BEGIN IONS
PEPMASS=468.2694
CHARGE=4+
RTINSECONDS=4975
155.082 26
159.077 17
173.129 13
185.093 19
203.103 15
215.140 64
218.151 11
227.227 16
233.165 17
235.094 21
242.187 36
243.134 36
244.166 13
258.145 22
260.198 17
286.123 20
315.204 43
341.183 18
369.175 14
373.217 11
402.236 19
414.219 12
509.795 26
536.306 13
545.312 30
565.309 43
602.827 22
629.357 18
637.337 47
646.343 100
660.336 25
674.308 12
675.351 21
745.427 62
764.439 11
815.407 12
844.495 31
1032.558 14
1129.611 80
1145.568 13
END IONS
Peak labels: 218.15 is y2 +AK, 315.20 is y3 +P, 402.24 is y4 +S, 745.43 is y7 +LT[-18.0106]F, 373.22 is y7 2+, 844.50 is y8 +V, 1032.56 is y10 +GM, 1129.61 is y11 +P, 565.31 is y11 2+, 629.36 is y12 2+ +K, 243.13 is b2 +IE, 215.14 is a2, 155.08 is PG internal, 159.08 is TG internal, 185.09 is SP internal, 242.19 is LK internal, 258.15 is TGV internal, 286.12 is PGM internal, 414.22 is KPGM internal
Top candidate: IETGVLKPGMVLT[-18.0106]FSPAK (highly likely, 85%)
Mass error: +2.7 ppm
Share of listed intensity explained: 55%
Cleavages seen: 9 of 17
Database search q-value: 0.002
Taxon: Danio rerio
Neutral mass: 1869.048 Da

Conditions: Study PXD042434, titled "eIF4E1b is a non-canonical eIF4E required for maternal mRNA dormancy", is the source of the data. The biological material was derived from Danio rerio. Protease for the digest: trypsin. Fragmentation used: HCD.